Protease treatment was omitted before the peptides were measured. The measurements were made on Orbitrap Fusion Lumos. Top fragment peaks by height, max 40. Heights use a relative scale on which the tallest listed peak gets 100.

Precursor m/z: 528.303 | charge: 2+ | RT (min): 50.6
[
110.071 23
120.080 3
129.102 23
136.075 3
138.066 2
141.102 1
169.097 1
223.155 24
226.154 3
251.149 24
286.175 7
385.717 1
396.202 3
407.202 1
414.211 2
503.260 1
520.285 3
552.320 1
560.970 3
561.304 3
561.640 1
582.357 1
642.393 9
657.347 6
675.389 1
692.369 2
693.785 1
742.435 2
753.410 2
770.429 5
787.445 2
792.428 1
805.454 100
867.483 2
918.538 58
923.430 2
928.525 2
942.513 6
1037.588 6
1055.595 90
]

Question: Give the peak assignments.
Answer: {"y3": 286.175, "y6": 642.393, "y7": 805.454, "y8": 918.538, "b2": 251.149, "b3": 414.211, "b5": 657.347, "b6": 770.429, "b6^2": 385.717, "b7": 867.483, "y7-H2O": 787.445, "b3-H2O": 396.202, "a2": 223.155, "a6": 742.435, "parent": 1055.595, "int YSR": 407.202, "int LYSR": 520.285, "Imm-H": 110.071, "Imm-Y": 136.075}

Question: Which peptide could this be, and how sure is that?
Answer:
  HLYSRIPGL	0.99

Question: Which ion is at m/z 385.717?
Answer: m/z 385.717, ion b6^2, the first 6 residues (HLYSRI), charge 2+.

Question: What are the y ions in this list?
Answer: y3, y6, y7 and y8.